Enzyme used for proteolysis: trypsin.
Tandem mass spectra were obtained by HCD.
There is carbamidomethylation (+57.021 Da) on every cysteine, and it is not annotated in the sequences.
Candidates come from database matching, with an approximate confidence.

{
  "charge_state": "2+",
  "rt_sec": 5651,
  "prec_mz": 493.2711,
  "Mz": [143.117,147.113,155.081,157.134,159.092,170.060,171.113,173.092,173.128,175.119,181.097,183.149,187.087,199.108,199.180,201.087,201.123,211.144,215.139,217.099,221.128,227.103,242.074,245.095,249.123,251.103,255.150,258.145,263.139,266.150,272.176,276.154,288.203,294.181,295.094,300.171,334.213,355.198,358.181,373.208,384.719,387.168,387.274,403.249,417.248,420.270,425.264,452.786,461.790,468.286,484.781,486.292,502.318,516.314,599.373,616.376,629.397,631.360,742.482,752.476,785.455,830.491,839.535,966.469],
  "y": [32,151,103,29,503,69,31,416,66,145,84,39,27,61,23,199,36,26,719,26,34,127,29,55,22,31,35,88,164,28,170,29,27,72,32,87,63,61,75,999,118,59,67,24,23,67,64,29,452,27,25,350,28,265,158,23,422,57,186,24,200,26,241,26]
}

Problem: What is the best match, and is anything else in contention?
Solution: AEWILPEK
Confidence: 99%

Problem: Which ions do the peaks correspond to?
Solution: y(1) +K (147.113) | y(2) +E (276.154) | y(3) +P (373.208) | y(4) +L (486.292) | y(5) +I (599.373) | y(6) +W (785.455) | b(2) +AE (201.087) | b(3) +W (387.168) | y(2)-18 (258.145) | y(3)-18 (355.198) | y(4)-18 (468.286) | y(6)-17^2 (384.719) | a(2) (173.092) | int(LP-28) (183.149) | int(PE-28) (199.108) | int(LP) (211.144) | int(PE) (227.103) | int(WI-28) (272.176) | int(WI) (300.171) | imm. W (159.092)
Likely co-fragmented peptide: M[Oxidation]PLIEVIR/2 at m/z 493.79, with y(1) (175.119) | b(2) (245.095) | y(2) (288.203) | b(3) (358.181) | y(3) (387.274) | y(4) (516.314) | y(5) (629.397) | y(6) (742.482) | y(7) (839.535)